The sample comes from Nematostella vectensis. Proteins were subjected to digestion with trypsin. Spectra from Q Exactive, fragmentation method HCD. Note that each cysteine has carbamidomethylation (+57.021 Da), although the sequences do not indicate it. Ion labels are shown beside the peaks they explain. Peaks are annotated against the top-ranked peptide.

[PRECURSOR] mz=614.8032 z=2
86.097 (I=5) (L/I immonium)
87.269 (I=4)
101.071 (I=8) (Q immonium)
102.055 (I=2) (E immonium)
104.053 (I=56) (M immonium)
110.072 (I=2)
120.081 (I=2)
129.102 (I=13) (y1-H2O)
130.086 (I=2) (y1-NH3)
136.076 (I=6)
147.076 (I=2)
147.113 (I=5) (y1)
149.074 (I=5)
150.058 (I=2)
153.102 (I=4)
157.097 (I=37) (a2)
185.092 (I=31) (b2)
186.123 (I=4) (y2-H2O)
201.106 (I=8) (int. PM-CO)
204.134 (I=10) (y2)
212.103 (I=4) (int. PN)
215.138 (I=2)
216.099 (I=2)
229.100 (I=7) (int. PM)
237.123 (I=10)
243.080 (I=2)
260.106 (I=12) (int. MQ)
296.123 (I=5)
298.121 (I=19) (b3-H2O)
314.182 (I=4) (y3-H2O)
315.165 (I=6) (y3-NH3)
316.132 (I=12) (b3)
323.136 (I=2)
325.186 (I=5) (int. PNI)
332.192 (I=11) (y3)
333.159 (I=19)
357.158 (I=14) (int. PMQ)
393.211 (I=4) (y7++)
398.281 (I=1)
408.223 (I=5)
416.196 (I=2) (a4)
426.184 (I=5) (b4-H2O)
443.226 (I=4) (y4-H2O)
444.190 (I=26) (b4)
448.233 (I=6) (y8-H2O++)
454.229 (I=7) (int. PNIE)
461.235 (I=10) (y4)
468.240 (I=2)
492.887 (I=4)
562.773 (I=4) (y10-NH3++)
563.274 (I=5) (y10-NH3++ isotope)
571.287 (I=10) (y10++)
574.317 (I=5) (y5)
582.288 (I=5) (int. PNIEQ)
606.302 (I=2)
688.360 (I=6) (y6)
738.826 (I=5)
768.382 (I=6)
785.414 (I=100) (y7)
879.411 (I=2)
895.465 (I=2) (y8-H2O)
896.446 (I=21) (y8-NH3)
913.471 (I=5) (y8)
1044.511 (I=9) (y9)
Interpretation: SPMQPNIEQGK, near certain, 99%
Modifications: none; Molecular formula: C51H85N15O18S; Calculated mass: 1227.5918 Da; Precursor error: +0.1 ppm; Share of listed intensity explained: 85%; Bond coverage: 10 of 10; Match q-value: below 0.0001; Taxon: Nematostella vectensis; Precursor neutral mass: 1227.592 Da